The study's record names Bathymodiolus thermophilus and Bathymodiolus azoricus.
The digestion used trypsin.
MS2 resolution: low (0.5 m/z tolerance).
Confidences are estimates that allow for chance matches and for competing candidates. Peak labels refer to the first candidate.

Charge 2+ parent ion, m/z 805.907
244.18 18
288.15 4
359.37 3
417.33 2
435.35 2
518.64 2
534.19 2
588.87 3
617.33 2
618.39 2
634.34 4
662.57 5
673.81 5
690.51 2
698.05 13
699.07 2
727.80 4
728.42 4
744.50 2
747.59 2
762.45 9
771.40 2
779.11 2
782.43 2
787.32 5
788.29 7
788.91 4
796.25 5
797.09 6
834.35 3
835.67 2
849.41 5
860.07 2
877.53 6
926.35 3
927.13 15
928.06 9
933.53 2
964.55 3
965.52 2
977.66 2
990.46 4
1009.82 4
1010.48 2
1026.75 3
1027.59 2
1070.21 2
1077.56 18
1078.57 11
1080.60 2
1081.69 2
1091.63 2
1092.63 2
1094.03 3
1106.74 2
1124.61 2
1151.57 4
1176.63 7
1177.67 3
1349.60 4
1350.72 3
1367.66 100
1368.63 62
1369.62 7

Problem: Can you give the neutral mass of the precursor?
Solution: A neutral mass of 1609.799 Da follows from (m/z − 1.00728) × 2.

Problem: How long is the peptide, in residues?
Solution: Its length is 14 residues.

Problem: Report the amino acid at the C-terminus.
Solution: That is lysine (K).

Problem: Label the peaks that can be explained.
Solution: {"244.18": "y2+", "634.34": "y5+", "762.45": "y6+", "877.53": "y7+", "990.46": "y8+", "1077.56": "y9+", "1176.63": "y10+", "588.87": "y10++", "698.05": "y12++", "288.15": "b3+", "435.35": "b4+", "849.41": "b8+", "1124.61": "b10+", "1367.66": "b12+", "617.33": "y5-NH3+", "1349.60": "b12-H2O+", "797.09": "p-H2O++", "1078.57": "y9+ 13C", "1177.67": "y10+ 13C", "1368.63": "b12+ 13C"}

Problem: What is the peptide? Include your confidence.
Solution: SEAFVSLDQFKDPK
Probability: 0.99
Next best: none close

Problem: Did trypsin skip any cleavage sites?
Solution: It contains 1, located after K11.

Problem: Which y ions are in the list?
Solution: y2, y5, y6, y7, y8, y9, y10 and y12.

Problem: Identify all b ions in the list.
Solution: b3, b4, b8, b10 and b12.

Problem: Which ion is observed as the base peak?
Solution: The peak at m/z 1367.66 is assigned to b12+, which represents the first 12 residues (SEAFVSLDQFKD), charge 1+.